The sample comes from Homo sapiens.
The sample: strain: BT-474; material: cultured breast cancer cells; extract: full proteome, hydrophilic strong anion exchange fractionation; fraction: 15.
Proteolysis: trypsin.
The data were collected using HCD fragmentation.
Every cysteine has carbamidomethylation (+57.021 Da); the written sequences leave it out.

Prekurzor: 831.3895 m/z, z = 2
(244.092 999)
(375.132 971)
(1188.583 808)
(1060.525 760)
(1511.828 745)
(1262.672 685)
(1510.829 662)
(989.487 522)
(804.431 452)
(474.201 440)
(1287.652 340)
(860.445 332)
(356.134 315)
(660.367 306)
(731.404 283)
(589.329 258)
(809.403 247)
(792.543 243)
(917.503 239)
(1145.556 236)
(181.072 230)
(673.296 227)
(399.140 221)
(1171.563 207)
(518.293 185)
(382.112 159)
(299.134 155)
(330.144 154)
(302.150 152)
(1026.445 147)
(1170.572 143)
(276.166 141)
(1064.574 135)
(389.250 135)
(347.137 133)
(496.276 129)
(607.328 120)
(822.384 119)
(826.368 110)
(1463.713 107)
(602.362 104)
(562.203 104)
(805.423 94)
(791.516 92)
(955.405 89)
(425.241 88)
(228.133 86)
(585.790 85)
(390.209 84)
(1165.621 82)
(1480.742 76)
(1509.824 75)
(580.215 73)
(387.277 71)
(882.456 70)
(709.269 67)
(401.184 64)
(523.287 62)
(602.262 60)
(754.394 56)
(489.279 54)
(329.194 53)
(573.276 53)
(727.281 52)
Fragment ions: y2 +TR 276.166; y3 +I 389.250; y4 +E 518.293; y5 +A 589.329; y6 +A 660.367; y7 +A 731.404; y8 +E 860.445; y9 +E 989.487; y10 +A 1060.525; y11 +Q 1188.583; y12 +V 1287.652; b2 +[Carbamyl]-EA 244.092; b3 +M 375.132; b4 +V 474.201; b5 +Q 602.262; b6 +A 673.296; y11-H2O 1170.572; y11-NH3 1171.563; y11-H2O++ 585.790; a3 347.137; prec-H2O++ 822.384; int. VQ 228.133; int. AMV 302.150
ID: [Carbamyl]-EAMVQAEEAAAEITR
Certainty: 0.99
Competing matches: none close
Mods: carbamylation on the N-terminus
Molecular formula: C67H112N20O27S
Theoretical neutral mass: 1660.7726 Da
Matched intensity: 52%
Protein: Nucleolar protein 56 (NOP56, O00567)
Residues: 423-437
Organism: Homo sapiens
Order taken from the database: E1-A2, T14-R15